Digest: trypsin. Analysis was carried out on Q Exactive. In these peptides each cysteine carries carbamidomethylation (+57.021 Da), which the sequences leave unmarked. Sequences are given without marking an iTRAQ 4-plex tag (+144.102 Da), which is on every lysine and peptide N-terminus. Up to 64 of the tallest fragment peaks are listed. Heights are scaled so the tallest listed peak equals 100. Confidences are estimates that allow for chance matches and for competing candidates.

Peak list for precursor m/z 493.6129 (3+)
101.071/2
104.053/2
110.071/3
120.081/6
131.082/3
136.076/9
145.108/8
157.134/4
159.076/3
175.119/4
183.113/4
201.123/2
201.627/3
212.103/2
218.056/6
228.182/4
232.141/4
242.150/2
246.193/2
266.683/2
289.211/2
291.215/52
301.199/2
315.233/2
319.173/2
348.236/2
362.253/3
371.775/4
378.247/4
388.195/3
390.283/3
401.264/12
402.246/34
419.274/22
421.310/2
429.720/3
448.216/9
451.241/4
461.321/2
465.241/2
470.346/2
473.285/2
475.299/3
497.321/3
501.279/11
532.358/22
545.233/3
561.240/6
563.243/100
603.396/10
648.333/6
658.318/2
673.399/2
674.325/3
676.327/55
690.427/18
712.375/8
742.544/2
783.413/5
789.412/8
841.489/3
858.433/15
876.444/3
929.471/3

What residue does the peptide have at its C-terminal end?
K = lysine.

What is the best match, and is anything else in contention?
- SSEDLLSALQK 99%

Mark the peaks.
291.215: y1
419.274: y2
532.358: y3
266.683: y3++
603.396: y4
690.427: y5
232.141: b1
319.173: b2
448.216: b3
563.243: b4
676.327: b5
789.412: b6
876.444: b7
401.264: y2-H2O
402.246: y2-NH3
201.627: y2-NH3++
673.399: y5-NH3
545.233: b4-H2O
658.318: b5-H2O
858.433: b7-H2O
929.471: b8-H2O
648.333: a5
131.082: internal-SA-CO
159.076: internal-SA
183.113: internal-LS-H2O
201.123: internal-LS
242.150: internal-LQ
101.071: immonium Q
145.108: tag ion

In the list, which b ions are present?
b1, b2, b3, b4, b5, b6 and b7.

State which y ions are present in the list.
y1, y2, y3, y4 and y5.

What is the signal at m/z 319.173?
m/z 319.173 represents b2, namely the first 2 residues (SS), charge 1+.

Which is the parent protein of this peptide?
Unconventional myosin-VI (Myo6, Q64331), residues 905 to 915.